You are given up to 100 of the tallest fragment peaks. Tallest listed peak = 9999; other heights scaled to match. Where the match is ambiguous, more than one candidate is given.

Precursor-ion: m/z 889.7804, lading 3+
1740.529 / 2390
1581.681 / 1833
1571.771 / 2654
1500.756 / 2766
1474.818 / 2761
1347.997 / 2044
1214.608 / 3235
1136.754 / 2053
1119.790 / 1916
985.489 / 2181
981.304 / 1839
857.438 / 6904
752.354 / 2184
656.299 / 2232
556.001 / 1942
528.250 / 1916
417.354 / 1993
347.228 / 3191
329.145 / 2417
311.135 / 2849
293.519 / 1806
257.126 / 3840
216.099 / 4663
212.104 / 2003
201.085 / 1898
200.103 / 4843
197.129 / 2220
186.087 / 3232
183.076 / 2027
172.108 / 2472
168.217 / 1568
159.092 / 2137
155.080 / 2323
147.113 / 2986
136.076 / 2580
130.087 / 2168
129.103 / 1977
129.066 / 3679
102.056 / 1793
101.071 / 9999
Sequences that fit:
1. QAEAQQLSQLAGQTDLQAFYESLK, probability 0.90
Molecular formula: C116H183N31O41
Error: +0.2 ppm
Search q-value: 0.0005
Taxon: Cupriavidus necator
Order not shown by the fragments: Q1-A2, A4-Q6, L7-L16, A18-E21, S22-L23
Assigned peaks:
| m/z | ion |
|---|---|
| 101.071 | a1 |
| 102.056 | immonium E |
| 129.066 | int(AG) |
| 129.103 | y1-H2O |
| 130.087 | y1-NH3 |
| 136.076 | immonium Y |
| 147.113 | y1 |
| 172.108 | a2 |
| 183.076 | b2-NH3 |
| 186.087 | int(GQ) |
| 200.103 | b2 |
| 201.085 | int(AE) |
| 216.099 | int(SQ) |
| 257.126 | int(QQ) |
| 311.135 | b3-H2O |
| 329.145 | b3 |
| 347.228 | y3 |
| 656.299 | b6 |
| 752.354 | b7-NH3 |
| 857.438 | y7 |
| 985.489 | y8 |

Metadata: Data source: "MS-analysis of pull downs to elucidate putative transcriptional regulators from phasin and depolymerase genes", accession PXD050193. In terms of species, the sample is from Cupriavidus necator H16. Promoter pull-down assays with crude protein extracts of a Ralstonia eutropha (Cupriavidus necator) H16-derived PHA copolymer-producing strain were used to find putative transcriptional regulators of the phasin gene phaP1 and the depolymerase genes phaZ3 and phaZ5. Extracts came from the growth phase (24 h, basal PHA) and the PHA-accumulation phase (72 h) on canola oil. Digestion was done with trypsin. Data acquired on Q Exactive HF. The software merged each recognised isotope cluster into one peak at charge 1.